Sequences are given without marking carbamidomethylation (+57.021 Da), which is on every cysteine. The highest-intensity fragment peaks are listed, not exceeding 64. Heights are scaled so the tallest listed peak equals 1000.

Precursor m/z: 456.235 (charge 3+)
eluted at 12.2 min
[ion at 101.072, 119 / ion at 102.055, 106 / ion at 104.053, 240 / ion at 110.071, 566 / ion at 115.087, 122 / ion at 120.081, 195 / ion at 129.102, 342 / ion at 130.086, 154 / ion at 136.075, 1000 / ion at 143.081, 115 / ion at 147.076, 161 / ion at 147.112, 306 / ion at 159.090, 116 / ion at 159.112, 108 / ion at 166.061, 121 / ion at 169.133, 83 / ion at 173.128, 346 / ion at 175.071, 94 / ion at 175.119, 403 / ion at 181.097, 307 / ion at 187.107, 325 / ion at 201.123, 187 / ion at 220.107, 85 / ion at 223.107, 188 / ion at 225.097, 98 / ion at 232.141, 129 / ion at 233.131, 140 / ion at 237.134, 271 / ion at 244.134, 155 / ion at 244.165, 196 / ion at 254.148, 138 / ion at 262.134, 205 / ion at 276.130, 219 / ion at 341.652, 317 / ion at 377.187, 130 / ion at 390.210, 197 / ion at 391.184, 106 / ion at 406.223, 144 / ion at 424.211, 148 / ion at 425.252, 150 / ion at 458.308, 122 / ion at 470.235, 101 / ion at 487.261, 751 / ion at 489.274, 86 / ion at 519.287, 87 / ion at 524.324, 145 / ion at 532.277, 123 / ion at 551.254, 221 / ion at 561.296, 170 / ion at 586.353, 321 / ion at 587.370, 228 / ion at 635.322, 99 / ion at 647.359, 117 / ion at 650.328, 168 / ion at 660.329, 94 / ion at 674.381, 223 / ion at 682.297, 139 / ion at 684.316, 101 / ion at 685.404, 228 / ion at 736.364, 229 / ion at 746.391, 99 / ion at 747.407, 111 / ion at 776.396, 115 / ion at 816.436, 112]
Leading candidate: PSQTHMVVPSQR
Confidence in the match: secure
Matched intensity: 31%; Cleavages seen: 7 of 11; Taxon: Arabidopsis thaliana; Residues whose order the peaks leave open: S2-H5, S10-Q11
Assigned peaks: imm. Q 101.072 | imm. M 104.053 | imm. H 110.071 | y1 175.119 | y4 2+ 244.134 | b5 2+ 276.130 | b6 2+ 341.652 | y3 390.210 | b7 2+ 391.184 | y4-NH3 470.235 | y4 487.261 | b5 551.254 | y11 2+ 635.322 | b6 682.297 | y6 685.404 | y7 816.436

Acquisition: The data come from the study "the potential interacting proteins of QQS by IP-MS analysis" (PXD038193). organism=Arabidopsis thaliana. Sample details: material: anthers; time: flower stage 12-15; genotype: QQS overexpression (35S:QQS-Flag); extract: anti-FLAG immunoprecipitation. Enzyme used for proteolysis: trypsin. Instrument: LTQ, HCD.